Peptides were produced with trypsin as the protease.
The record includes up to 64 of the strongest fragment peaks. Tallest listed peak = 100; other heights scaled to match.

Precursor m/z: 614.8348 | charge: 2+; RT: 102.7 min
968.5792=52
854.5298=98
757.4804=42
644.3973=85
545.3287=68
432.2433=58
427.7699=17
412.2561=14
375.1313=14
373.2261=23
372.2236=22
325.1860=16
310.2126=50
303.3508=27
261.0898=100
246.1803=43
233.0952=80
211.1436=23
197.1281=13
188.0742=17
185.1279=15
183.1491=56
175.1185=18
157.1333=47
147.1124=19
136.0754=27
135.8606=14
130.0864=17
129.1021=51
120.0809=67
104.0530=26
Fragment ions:
y1 +K 147.1124
y2 +V 246.1803
y4 +GE 432.2433
y5 +I 545.3287
y6 +V 644.3973
y7 +I 757.4804
y8 +P 854.5298
y8 2+ 427.7699
y9 +N 968.5792
b2 +ME 261.0898
b3 +N 375.1313
y1-H2O 129.1021
y1-NH3 130.0864
a2 233.0952
internal PI-CO 183.1491
internal PI 211.1436
internal PIV 310.2126
internal NPI 325.1860
imm(M) 104.0530
Likeliest peptide: MENPIVIGEVK
Probability: 0.99
Calculated mass: 1227.6533 Da
Share of listed intensity explained: 75%
Cleavages seen: 8 of 10
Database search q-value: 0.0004
Neutral mass: 1227.655 Da
Order not fixed by the main ion series: M1-E2, G8-E9